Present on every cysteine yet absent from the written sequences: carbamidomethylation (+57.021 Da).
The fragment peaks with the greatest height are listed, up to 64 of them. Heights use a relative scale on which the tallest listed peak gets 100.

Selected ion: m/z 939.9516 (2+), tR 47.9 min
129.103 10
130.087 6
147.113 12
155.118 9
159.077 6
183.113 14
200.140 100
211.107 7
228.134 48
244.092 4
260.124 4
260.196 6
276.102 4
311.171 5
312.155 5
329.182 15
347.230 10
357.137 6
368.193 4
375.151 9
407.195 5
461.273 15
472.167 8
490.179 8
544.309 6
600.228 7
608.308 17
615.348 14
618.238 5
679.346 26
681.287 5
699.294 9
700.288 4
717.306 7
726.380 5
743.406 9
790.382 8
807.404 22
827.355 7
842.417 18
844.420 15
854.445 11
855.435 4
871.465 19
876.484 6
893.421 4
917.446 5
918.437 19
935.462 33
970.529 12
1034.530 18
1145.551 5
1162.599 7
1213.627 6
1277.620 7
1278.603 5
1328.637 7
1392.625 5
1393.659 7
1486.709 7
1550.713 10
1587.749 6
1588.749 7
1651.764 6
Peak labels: 200.140: a2 | 228.134: b2 | 935.462: y8 | 679.346: y6 | 807.404: y7 | 918.437: y8-NH3 | 871.465: y8-CH4SO | 1034.530: y9 | 608.308: y5 | 329.182: b3 | 461.273: y4 | 615.348: y6-CH4SO | 147.113: y1 | 970.529: y9-CH4SO | 347.230: y3 | 1550.713: y14 | 129.103: y1-H2O | 699.294: b7-H2O | 375.151: int TGTD | 743.406: y7-CH4SO | 790.382: y7-NH3 | 1277.620: y11 | 1162.599: y10 | 717.306: b7 | 211.107: b2-NH3 | 827.355: b8-H2O | 1328.637: y12-CH4SO | 1486.709: y14-CH4SO | 1213.627: y11-CH4SO | 1651.764: y15 | 260.196: y2 | 544.309: y5-CH4SO | 159.077: int TG | 130.087: y1-NH3 | 917.446: y8-H2O | 311.171: b3-H2O | 312.155: b3-NH3 | 244.092: int DQ | 260.124: int TGT | 368.193: b4-H2O
Peptide candidates:
1. NITGTDDQVQQAM[Oxidation]NSLK - almost certain
Modified residues: oxidation on M13
Backbone bonds with an ion: 13 of 16
From protein: Pseudouridylate synthase 7 homolog (PUS7, Q96PZ0)
Location: 351-367
Residues whose order the peaks leave open: N1-I2, G4-D6

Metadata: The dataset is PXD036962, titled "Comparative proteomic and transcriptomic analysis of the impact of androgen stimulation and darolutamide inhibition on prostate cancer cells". The origin of the sample is Homo sapiens. The protease here was trypsin. The peptide ions were fragmented by HCD; the mass spectrometer was Q Exactive Plus.